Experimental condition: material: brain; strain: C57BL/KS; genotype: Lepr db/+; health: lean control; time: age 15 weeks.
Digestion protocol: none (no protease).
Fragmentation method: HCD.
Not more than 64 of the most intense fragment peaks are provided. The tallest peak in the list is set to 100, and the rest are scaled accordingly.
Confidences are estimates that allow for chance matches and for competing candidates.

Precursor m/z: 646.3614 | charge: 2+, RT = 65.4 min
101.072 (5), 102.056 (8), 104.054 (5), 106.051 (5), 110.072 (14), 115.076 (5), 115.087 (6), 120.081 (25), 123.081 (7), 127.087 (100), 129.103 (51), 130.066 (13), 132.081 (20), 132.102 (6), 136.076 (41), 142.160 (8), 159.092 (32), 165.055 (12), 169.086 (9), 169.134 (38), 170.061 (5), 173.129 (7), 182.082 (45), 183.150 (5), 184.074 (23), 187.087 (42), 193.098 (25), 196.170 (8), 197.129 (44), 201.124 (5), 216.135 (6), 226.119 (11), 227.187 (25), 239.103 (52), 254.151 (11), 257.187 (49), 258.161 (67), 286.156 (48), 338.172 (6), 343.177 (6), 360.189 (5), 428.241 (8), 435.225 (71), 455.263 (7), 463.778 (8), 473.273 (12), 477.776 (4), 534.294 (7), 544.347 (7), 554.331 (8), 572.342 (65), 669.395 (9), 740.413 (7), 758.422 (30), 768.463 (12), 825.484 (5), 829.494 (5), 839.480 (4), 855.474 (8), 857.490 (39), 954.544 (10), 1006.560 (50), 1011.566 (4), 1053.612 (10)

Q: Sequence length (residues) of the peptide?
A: The peptide has 12 residues.

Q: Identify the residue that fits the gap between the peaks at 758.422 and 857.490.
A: The difference is 99.068, which corresponds to valine (V), residue mass 99.068.

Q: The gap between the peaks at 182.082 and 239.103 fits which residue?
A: For a gap of 57.021, the match is glycine (G), with residue mass 57.021.

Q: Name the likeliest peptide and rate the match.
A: VWGSSKLVPVGY [confident]

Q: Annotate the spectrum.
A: {"Y immonium": 136.076, "W immonium": 159.092, "internal VP-CO": 169.134, "y1": 182.082, "internal VP": 197.129, "internal SK": 216.135, "y2": 239.103, "internal PVG": 254.151, "a2": 258.161, "b2": 286.156, "y3": 338.172, "b3": 343.177, "internal GSSK": 360.189, "y4": 435.225, "b9++": 477.776, "y5": 534.294, "b7-H2O": 740.413, "b7": 758.422, "a8": 829.494, "b8-H2O": 839.480, "b8": 857.490, "b9": 954.544, "y10": 1006.560, "b10": 1053.612}